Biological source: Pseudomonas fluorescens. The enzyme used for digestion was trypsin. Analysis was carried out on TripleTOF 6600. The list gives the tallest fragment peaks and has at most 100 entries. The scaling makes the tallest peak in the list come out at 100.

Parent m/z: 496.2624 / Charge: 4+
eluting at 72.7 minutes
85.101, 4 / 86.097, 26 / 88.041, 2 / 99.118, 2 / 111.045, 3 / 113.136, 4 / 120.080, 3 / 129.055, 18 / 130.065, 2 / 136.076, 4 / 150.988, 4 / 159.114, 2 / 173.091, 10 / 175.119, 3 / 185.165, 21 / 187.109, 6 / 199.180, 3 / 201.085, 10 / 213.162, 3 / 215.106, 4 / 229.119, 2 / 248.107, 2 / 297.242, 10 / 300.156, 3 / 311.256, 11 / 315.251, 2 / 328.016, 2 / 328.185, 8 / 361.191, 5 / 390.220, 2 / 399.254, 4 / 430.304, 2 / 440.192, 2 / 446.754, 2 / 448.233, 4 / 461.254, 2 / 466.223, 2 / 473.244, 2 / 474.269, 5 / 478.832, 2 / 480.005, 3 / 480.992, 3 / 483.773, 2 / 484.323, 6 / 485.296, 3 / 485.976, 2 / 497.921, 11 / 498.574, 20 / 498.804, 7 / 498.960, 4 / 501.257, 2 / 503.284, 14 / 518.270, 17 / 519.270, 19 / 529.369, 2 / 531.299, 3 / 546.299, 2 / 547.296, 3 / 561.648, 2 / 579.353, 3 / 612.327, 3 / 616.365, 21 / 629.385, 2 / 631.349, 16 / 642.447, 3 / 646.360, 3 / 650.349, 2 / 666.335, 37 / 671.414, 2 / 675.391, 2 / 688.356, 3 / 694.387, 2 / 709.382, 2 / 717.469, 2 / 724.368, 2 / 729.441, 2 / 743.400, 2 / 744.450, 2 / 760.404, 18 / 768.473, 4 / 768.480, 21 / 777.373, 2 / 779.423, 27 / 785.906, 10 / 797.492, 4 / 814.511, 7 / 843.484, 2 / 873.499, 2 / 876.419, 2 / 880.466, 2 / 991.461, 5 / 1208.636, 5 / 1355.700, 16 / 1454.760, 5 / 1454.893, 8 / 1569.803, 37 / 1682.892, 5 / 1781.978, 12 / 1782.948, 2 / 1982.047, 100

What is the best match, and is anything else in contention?
AEVIDVFTARGEDYKLR (very high)

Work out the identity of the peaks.
1569.803 y13, 86.097 immonium L/I, 1355.700 y11, 1781.978 y15, 173.091 a2, 201.085 b2, 1454.760 y12, 1682.892 y14, 1208.636 y10, 136.076 immonium Y, 120.080 immonium F, 300.156 b3, 579.353 y4, 175.119 y1, 694.387 y5, 880.466 y7

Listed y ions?
y1, y4, y5, y7, y10, y11, y12, y13, y14 and y15.

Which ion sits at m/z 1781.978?
m/z 1781.978, ion y15, the last 15 residues (VIDVFTARGEDYKLR), charge 1+.

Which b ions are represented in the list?
b2 and b3.